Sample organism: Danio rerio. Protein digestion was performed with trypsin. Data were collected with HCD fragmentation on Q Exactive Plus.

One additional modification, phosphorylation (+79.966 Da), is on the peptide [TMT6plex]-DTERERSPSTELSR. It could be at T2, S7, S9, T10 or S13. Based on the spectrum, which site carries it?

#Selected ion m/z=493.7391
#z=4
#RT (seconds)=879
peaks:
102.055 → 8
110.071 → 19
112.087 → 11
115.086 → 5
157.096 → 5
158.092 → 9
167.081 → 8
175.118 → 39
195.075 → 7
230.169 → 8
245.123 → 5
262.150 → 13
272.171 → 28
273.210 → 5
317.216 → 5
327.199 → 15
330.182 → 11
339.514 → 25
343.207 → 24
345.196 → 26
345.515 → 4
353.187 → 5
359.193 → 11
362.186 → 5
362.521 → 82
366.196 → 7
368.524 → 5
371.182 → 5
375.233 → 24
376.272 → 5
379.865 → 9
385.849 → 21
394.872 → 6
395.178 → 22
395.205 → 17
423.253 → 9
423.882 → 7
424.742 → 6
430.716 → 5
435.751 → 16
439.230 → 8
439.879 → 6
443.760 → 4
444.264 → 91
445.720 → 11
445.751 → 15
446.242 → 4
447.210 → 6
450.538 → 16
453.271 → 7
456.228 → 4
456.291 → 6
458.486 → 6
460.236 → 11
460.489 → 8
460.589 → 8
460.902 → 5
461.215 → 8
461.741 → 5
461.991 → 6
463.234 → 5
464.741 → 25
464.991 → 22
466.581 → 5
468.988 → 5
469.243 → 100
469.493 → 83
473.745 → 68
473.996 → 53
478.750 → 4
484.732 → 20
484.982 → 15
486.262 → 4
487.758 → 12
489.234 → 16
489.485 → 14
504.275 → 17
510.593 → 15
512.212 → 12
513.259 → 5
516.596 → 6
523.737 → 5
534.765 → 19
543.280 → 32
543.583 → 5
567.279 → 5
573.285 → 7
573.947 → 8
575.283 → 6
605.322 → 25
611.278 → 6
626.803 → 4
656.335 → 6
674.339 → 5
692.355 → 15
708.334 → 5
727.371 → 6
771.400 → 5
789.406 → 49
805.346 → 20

S7 is the modified position, so the peptide reads [TMT6plex]-DTERERS[Phospho]PSTELSR. Compatible with b7+++ at 395.178, y7++ at 395.205 and y7 at 789.406: S7. Not compatible: S9. What is seen for b7+++ at 395.178, y5 at 605.322 and y7 at 789.406 fits S7 and does not fit T10. Ion(s) b6+++ at 339.514, b4++ at 366.196 and b3 at 575.283: match for S7, no match for T2.

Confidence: confident, 99%
Peak labels: y1 = 175.118, y2 = 262.150, y3 = 375.233, y4 = 504.275, y5 = 605.322, y6 = 692.355, y7 = 789.406, y7++ = 395.205, b1 = 345.196, b2 = 446.242, b3 = 575.283, b4++ = 366.196, b5++ = 430.716, b6+++ = 339.514, b7+++ = 395.178, y1-NH3 = 158.092, y2-NH3 = 245.123, y4-H2O = 486.262, y6-H2O = 674.339, y7-H2O = 771.400, b7-H3PO4++ = 543.280, parent-H3PO4++++ = 469.243, parent-H2O++++ = 489.234, parent-NH3++++ = 489.485, Imm-E = 102.055, Imm-R-NH3 = 112.087, cleaved tag = 230.169, parent-H3PO4++++ iso1 = 469.493